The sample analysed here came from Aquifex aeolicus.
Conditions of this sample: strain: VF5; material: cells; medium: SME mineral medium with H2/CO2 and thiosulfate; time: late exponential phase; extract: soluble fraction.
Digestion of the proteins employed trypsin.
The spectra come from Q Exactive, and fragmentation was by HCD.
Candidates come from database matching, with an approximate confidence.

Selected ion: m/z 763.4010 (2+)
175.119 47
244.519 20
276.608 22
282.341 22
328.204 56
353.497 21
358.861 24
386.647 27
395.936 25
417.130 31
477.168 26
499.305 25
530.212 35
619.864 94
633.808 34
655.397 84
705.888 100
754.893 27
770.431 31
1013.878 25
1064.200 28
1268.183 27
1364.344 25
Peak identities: 175.119 -> y1; 655.397 -> y5; 770.431 -> y6; 619.864 -> y10(2+); 705.888 -> y12(2+); 417.130 -> b4; 530.212 -> b5; 754.893 -> precursor-NH3(2+)
Proposed peptide: DGDEILIDIPNRR (prob. 99%)
PTMs: none | Calculated mass: 1524.7896 Da | Precursor error: -1.4 ppm | Organism: Aquifex aeolicus